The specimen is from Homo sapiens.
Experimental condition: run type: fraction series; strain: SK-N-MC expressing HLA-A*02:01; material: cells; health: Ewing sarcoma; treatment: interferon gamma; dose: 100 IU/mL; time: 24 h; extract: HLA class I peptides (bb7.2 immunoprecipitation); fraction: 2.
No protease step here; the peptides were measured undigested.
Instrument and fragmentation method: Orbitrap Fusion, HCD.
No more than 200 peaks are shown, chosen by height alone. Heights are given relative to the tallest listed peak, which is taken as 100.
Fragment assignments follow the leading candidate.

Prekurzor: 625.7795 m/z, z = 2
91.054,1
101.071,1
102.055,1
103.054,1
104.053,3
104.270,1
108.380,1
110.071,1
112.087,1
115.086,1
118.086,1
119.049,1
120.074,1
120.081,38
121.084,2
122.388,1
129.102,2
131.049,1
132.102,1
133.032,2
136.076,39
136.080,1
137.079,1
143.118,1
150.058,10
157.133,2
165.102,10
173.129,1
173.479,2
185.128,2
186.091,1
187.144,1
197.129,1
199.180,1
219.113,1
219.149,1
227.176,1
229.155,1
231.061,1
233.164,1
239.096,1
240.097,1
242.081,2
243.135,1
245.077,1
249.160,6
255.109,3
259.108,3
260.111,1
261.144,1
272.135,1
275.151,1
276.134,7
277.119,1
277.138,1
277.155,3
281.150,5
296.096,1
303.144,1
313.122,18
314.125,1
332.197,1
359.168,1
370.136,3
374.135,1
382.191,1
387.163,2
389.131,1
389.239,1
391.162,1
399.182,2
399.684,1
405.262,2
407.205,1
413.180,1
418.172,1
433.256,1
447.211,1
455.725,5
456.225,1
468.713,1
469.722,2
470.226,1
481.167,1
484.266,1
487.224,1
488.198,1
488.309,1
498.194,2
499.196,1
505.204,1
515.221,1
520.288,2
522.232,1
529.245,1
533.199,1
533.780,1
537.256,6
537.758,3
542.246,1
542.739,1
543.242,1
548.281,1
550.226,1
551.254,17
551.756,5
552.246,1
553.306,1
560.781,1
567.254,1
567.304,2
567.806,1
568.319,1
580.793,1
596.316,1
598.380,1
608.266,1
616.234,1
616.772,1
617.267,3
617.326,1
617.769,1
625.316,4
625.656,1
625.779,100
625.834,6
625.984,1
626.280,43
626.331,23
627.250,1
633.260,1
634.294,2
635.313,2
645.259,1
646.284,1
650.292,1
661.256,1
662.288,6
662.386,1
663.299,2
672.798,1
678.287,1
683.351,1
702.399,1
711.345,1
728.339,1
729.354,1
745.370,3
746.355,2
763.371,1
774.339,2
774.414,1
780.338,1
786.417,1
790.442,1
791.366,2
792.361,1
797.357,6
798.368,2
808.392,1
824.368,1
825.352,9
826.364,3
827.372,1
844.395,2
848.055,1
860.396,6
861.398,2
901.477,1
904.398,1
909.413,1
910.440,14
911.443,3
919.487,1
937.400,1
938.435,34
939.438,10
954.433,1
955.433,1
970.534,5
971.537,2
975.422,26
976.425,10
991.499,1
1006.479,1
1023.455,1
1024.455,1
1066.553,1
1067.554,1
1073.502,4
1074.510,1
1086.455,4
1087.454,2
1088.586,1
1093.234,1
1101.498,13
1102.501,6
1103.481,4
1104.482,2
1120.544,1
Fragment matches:
Q immonium 101.071
M immonium 104.053
R-NH3 immonium 112.087
F immonium 120.081
F immonium iso1 121.084
Y immonium 136.076
Y immonium iso1 137.079
y1 150.058
DD internal 231.061
b2-NH3 259.108
b2-NH3 iso1 260.111
DR internal 272.135
b2 276.134
b2 iso1 277.138
y2 313.122
y2 iso1 314.125
b3-NH3 374.135
DDR internal 387.163
b3 391.162
b6++ 413.180
RYL internal 433.256
b7++ 469.722
b7++ iso1 470.226
QDDR internal 515.221
b8-H2O++ 542.246
b8-NH3++ 542.739
y8-H2O++ 543.242
DRYL internal 548.281
DDRY internal 550.226
b8++ 551.254
b8++ iso1 551.756
y8++ 552.246
RYLY internal 596.316
parent-H2O++ 616.772
parent-NH3++ 617.267
parent-NH3++ iso1 617.769
parent++ 625.779
parent++ iso1 626.280
a5 634.294
b5-NH3 645.259
b5 662.288
y5-NH3 728.339
y5 745.370
a6 797.357
b6 825.352
y6 860.396
y6 iso1 861.398
a7 910.440
a7 iso1 911.443
b7 938.435
b7 iso1 939.438
y7 975.422
y7 iso1 976.425
a8 1073.502
a8 iso1 1074.510
y8-NH3 1086.455
y8-NH3 iso1 1087.454
b8 1101.498
b8 iso1 1102.501
y8 1103.481
y8 iso1 1104.482
Sequence: FQDDRYLYM 99%
Mods: none
Calculated monoisotopic mass: 1249.5438 Da
Error: +0.5 ppm
Intensity explained: 70%
Backbone bonds with an ion: 8 of 8
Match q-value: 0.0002
Neutral mass: 1249.544 Da
Order not fixed by the main ion series: none
Likely also present: YLGSEDVVKEL, 2+, precursor 626.33. Ions: y1 132.102, y2 261.144, b2 277.155, y3 389.239, y4 488.309, y6 702.399, y10 1088.586, b10 1120.544